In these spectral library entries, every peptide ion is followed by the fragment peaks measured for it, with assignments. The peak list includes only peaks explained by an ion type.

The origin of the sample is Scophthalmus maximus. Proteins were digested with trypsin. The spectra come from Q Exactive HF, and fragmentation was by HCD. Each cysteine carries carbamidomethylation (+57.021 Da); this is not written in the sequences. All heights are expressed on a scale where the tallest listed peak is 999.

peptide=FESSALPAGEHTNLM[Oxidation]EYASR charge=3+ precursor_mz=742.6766
#1 110.071 / 55 (Imm-H)
#2 120.081 / 511 (Imm-F)
#3 136.076 / 83 (Imm-Y)
#4 175.118 / 60 (y(1))
#5 228.099 / 134 (internal SSA-H2O)
#6 246.109 / 90 (internal SSA)
#7 249.124 / 470 (a(2))
#8 277.119 / 343 (b(2))
#9 355.159 / 46 (internal PAGE)
#10 364.151 / 78 (b(3))
#11 496.245 / 40 (y(4))
#12 504.211 / 34 (b(5)-H2O)
#13 522.219 / 36 (b(5))
#14 605.285 / 32 (b(12)-H2O²⁺)
#15 619.287 / 53 (y(10)²⁺)
#16 625.303 / 32 (y(5))
#17 712.320 / 72 (y(12)²⁺)
#18 747.838 / 61 (y(13)²⁺)
#19 764.365 / 312 (y(14)-CH4SO²⁺)
#20 787.361 / 131 (y(14)-H2O²⁺)
#21 796.362 / 999 (y(14)²⁺)
#22 844.404 / 44 (y(15)-NH3²⁺)
#23 852.909 / 216 (y(15)²⁺)
#24 888.430 / 99 (y(16)²⁺)
#25 899.936 / 51 (y(17)-CH4SO²⁺)
#26 931.943 / 62 (y(17)²⁺)
#27 943.454 / 151 (y(18)-CH4SO²⁺)
#28 966.445 / 39 (y(18)-H2O²⁺)
#29 966.947 / 61 (y(18)-NH3²⁺)
#30 975.455 / 356 (y(18)²⁺)
#31 999.456 / 68 (y(8))
#32 1039.974 / 49 (y(19)²⁺)
#33 1100.508 / 85 (y(9))
#34 1237.548 / 75 (y(10))
#35 1527.713 / 36 (y(14)-CH4SO)
#36 1591.720 / 110 (y(14))
Estimated probability: 99%